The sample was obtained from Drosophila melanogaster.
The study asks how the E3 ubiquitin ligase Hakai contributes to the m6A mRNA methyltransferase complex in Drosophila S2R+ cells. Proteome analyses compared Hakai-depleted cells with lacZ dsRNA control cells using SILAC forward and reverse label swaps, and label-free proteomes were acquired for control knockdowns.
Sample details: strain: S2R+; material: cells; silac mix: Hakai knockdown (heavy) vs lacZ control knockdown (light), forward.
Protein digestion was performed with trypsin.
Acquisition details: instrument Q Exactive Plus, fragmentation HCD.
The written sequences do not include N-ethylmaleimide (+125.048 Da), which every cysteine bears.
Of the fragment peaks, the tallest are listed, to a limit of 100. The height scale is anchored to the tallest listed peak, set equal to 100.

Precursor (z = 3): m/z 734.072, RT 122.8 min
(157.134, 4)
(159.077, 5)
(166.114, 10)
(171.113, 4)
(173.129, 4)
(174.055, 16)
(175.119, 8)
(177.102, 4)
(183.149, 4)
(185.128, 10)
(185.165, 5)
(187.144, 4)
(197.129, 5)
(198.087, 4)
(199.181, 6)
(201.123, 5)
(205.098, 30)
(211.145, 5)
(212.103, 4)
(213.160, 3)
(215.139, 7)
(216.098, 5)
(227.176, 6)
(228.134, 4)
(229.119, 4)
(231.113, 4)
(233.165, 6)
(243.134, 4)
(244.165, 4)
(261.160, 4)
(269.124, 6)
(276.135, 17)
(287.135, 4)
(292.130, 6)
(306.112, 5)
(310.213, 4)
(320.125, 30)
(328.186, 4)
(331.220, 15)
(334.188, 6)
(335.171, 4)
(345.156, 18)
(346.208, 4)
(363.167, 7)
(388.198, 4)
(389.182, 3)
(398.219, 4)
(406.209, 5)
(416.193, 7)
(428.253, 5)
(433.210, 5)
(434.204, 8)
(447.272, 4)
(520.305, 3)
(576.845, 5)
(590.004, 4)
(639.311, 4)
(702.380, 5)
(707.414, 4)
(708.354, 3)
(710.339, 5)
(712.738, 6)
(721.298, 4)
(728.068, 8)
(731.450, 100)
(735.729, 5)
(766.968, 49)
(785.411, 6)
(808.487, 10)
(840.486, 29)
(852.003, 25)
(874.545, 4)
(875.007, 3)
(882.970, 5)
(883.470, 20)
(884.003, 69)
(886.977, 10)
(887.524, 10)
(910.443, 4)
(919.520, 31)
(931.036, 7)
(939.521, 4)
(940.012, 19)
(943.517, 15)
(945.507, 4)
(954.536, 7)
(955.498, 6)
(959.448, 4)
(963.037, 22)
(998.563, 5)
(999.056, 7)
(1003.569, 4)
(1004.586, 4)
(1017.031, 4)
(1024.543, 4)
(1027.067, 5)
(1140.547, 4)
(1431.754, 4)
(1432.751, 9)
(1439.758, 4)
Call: FGASASM(+15.99)APLVLPIVQGVDRR
How sure: high
Calculated monoisotopic mass: 2199.1834 Da
Matched intensity: 62%
Cleavages seen: 12 of 20
Source protein: asparaginase (CG-6428, Q9W4N6)
Measured neutral mass: 2199.194 Da
Order not fixed by the main ion series: P9-V11, P13-D19
Fragment assignments:
* 175.12 = y(1)
* 331.22 = y(2)
* 166.11 = y(2)++
* 520.31 = y(9)++
* 576.85 = y(10)++
* 731.45 = y(13)++
* 766.97 = y(14)++
* 840.49 = y(15)++
* 884.00 = y(16)++
* 919.52 = y(17)++
* 963.04 = y(18)++
* 998.56 = y(19)++
* 1027.07 = y(20)++
* 205.10 = b(2)
* 276.14 = b(3)
* 363.17 = b(4)
* 434.20 = b(5)
* 808.49 = y(15)-CH4SO++
* 852.00 = y(16)-CH4SO++
* 887.52 = y(17)-CH4SO++
* 931.04 = y(18)-CH4SO++
* 345.16 = b(4)-H2O
* 416.19 = b(5)-H2O
* 721.30 = b(8)-H2O
* 177.10 = a(2)
* 335.17 = a(4)
* 406.21 = a(5)
* 712.74 = p-CH4SO+++
* 728.07 = p-H2O+++
* 159.08 = AS internal
* 183.15 = PL-CO internal
* 185.17 = LV-CO internal
* 198.09 = GAS-H2O internal
* 211.15 = PL internal
* 213.16 = LV internal
* 216.10 = GAS internal
* 228.13 = VQ internal
* 287.14 = GASA internal
* 306.11 = ASM(+15.99) internal
* 310.21 = PLV internal
* 999.06 = y(19)++ M+1